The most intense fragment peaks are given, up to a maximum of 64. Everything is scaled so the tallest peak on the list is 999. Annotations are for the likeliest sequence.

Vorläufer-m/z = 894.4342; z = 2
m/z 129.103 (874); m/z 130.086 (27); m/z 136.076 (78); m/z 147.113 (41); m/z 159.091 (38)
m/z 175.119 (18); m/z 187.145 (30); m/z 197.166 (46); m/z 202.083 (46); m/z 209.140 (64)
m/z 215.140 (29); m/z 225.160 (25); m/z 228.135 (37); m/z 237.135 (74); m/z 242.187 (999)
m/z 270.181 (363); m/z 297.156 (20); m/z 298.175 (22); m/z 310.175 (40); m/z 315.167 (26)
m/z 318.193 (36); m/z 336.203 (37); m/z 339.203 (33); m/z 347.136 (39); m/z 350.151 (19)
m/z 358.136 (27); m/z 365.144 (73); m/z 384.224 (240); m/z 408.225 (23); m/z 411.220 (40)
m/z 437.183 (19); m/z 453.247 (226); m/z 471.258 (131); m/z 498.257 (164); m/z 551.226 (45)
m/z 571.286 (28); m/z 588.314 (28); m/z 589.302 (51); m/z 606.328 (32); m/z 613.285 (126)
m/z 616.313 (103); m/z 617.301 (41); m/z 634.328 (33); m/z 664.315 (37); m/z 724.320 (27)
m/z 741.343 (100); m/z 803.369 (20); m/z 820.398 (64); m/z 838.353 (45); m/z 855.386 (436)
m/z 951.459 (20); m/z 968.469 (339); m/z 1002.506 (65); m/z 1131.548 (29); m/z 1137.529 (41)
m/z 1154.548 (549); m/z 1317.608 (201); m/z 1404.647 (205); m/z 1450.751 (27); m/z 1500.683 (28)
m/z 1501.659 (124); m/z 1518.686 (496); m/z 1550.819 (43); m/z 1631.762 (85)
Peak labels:
129.10: a(1)+
130.09: y(1)-NH3+
136.08: imm Y
147.11: y(1)+
159.09: imm W
202.08: internal-NS
228.14: internal-LN
242.19: a(2)+
270.18: b(2)+
297.16: internal-LNS-H2O
310.18: y(2)+
315.17: internal-LNS
347.14: internal-NSY-H2O
350.15: internal-YW
358.14: internal-NQD
365.14: internal-NSY
384.22: b(3)+
411.22: y(3)+
437.18: internal-SYW
453.25: b(4)-H2O+
471.26: b(4)+
498.26: y(4)+
551.23: internal-NSYW
606.33: a(5)+
613.29: y(5)+
616.31: b(5)-H2O+
617.30: b(5)-NH3+
634.33: b(5)+
724.32: y(6)-NH3+
741.34: y(6)+
803.37: b(6)-NH3+
820.40: b(6)+
838.35: y(7)-NH3+
855.39: y(7)+
968.47: y(8)+
1137.53: y(9)-NH3+
1154.55: y(9)+
1317.61: y(10)+
1404.65: y(11)+
1500.68: y(12)-H2O+
1501.66: y(12)-NH3+
1518.69: y(12)+
1631.76: y(13)+
Best hit: [+57.0215]-VLNSYWINQDSTYK
Match probability: 70%
Next best: none
Observed mass: 1786.854 Da

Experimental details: The sample under study is from Verticillium dahliae JR2. Sample conditions: strain: JR2; material: mycelium; medium: simulated xylem medium; time: 2 days; extract: GFP pull-down eluate. The protease here was trypsin. Recorded on Q Exactive HF. Fragments with a clear isotope pattern were recalculated as singly charged ions.